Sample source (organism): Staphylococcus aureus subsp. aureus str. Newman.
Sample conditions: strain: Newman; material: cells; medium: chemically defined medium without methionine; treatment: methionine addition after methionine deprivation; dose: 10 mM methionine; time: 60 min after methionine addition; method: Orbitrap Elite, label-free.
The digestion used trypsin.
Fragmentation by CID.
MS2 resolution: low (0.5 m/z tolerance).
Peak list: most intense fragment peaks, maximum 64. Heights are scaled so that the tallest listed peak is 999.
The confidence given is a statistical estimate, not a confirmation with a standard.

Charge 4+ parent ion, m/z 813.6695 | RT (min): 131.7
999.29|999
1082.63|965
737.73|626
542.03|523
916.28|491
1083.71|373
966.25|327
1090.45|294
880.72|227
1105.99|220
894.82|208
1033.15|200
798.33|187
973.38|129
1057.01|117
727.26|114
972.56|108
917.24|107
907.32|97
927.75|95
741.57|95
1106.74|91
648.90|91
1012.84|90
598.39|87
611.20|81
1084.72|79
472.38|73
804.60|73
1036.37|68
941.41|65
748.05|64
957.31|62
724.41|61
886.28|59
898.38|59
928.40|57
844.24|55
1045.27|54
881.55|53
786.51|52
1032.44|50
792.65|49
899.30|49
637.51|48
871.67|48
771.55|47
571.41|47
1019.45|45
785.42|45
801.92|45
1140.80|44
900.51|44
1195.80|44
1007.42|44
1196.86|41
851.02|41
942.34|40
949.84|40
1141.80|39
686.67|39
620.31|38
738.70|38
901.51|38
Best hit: [Carbamidomethyl]-VTVDVGIAEAKPEDYDALLIPGGFSPDHLR (tentative) / VTVD[Carbamidomethyl]VGIAEAKPEDYDALLIPGGFSPDHLR (speculative)
These differ only in where the modification sits.
Observed mass: 3250.649 Da
Identified fragments (best match):
472.38 b4
542.03 y10^2
571.41 b5
598.39 y11^2
637.51 y5
724.41 y6
741.57 b7 or b14^2
804.60 y15^2
880.72 b16^2
886.28 y16^2
894.82 y25^3
907.32 b17-18^2
916.28 b17^2
927.75 y26^3
966.25 y27^3
972.56 b18^2
999.29 y28^3 or y18-18^2
1012.84 b10
1057.01 y19^2
1082.63 y10
1083.71 y10 isotope
1140.80 b11
1141.80 b11 isotope
1195.80 y11
1196.86 y11 isotope